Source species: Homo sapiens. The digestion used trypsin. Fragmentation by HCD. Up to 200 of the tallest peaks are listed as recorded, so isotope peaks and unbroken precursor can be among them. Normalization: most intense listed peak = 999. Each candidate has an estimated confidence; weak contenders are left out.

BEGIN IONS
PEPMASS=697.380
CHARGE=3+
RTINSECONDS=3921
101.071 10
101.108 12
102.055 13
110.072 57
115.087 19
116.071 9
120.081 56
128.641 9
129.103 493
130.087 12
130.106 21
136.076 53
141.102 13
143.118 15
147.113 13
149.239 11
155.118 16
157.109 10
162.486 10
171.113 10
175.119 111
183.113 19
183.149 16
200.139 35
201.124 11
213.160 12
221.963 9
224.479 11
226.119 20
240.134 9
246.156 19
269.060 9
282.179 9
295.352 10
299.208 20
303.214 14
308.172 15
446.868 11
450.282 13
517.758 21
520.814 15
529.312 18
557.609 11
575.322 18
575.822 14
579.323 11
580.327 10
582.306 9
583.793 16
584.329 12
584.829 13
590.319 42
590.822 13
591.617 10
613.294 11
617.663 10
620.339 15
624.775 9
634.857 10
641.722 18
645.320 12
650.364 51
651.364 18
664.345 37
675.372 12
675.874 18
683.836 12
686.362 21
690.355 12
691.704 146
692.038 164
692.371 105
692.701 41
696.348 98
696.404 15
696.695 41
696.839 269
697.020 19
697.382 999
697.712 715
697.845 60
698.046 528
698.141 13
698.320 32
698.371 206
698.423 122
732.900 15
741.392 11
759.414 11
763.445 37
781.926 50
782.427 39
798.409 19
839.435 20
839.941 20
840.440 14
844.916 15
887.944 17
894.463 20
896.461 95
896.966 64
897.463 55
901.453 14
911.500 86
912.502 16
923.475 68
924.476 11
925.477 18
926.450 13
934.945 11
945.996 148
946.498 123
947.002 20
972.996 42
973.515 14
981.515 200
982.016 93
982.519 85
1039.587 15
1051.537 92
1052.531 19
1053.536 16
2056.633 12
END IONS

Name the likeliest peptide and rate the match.
KAVNDVNGLKQC[+57.0215]LAEFKR
Match confidence: 0.99

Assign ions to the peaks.
imm(Q) 101.07
a1 101.11
imm(E) 102.06
imm(F) 120.08
b3-H2O++ 141.10
internal AV-CO 143.12
y1-H2O 157.11
internal AV 171.11
y1 175.12
b2-NH3 183.11
b2 200.14
b3-NH3 282.18
b3 299.21
y2 303.21
y3 450.28
y8-NH3++ 517.76
b11-H2O++ 575.32
b11-H2O++ M+1 575.82
y4 579.32
b11++ 584.33
b11++ M+1 584.83
y9++ 590.32
y9++ M+1 590.82
y5 650.36
y5 M+1 651.36
b12++ 664.35
y11++ 675.37
y11++ M+1 675.87
precursor-NH3+++ 691.70
precursor-NH3+++ M+1 692.04
precursor-NH3+++ M+2 692.37
precursor-NH3+++ M+3 692.70
precursor+++ 697.38
precursor+++ M+1 697.71
precursor+++ M+2 698.05
b7 741.39
y6 763.45
y13++ 781.93
y13++ M+1 782.43
b8 798.41
y14++ 839.44
y14++ M+1 839.94
y14++ M+2 840.44
y15-NH3++ 887.94
b16++ 894.46
y15++ 896.46
y15++ M+1 896.97
y15++ M+2 897.46
b9 911.50
b9 M+1 912.50
y7 923.48
y7 M+1 924.48
y16++ 946.00
y16++ M+1 946.50
y16++ M+2 947.00
y17-NH3++ 973.00
y17++ 981.52
y17++ M+1 982.02
y17++ M+2 982.52
b10 1039.59
y8 1051.54
y8 M+1 1052.53
y8 M+2 1053.54

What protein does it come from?
Probable rRNA-processing protein EBP2 (EBNA1BP2, Q99848), residues 45 to 62.

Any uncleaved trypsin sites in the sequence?
Missed sites: 3, after K1, K10 and K17.